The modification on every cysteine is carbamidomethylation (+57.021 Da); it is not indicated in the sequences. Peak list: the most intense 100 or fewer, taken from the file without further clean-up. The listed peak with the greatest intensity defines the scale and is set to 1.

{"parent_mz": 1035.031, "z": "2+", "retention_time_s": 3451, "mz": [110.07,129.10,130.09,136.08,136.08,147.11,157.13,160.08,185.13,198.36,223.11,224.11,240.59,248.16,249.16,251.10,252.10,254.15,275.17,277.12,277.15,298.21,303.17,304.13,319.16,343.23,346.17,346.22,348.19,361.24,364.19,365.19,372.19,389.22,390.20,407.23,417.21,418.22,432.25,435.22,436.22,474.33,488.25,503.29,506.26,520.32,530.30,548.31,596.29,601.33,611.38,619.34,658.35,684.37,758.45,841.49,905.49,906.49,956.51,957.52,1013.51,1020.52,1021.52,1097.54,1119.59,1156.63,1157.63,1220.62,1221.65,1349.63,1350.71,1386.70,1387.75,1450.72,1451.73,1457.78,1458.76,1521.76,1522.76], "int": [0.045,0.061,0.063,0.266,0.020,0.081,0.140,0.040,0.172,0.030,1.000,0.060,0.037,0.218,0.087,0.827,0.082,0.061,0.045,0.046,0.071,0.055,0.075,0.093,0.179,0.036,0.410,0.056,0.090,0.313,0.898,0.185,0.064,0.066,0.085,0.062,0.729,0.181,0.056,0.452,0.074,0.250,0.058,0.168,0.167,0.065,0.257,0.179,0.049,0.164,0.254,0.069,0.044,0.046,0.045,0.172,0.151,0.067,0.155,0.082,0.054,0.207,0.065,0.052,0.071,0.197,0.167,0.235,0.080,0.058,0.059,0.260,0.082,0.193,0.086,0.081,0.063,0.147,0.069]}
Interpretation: SYLALATETVDM[Oxidation]FHILTK (confidence 99%)
PTMs: oxidation on M12; Precursor neutral mass: 2068.047 Da; Order not shown by the fragments: S1-Y2, T7-E8
Peaks accounted for:
223.11 a2
364.19 b3
251.10 b2
417.21 b4-H2O
435.22 b4
346.17 b3-H2O
361.24 y3
136.08 imm(Y)
530.30 b5-H2O
611.38 y5
474.33 y4
1220.62 y10
248.16 y2
1020.52 y8
1156.63 y10-CH4SO
1450.72 y12
365.19 b3 iso1
418.22 b4-H2O iso1
548.31 b5
841.49 y7-CH4SO
185.13 LA internal
1157.63 y10-CH4SO iso1
601.33 b6-H2O
956.51 y8-CH4SO
905.49 y7
1521.76 y13
157.13 LA-CO internal
348.19 YLA internal
249.16 YL-CO internal
1451.73 y12 iso1
252.10 b2 iso1
147.11 y1
436.22 b4 iso1
1119.59 y9
277.15 YL internal
619.34 b6
1522.76 y13 iso1
1021.52 y8 iso1
130.09 y1-NH3
407.23 a4
129.10 y1-H2O
224.11 a2 iso1
298.21 LAL internal
758.45 y6
110.07 imm(H)
343.23 y3-H2O

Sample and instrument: The sample was sourced from Homo sapiens. Enzyme used for proteolysis: trypsin. Fragmentation was done with HCD.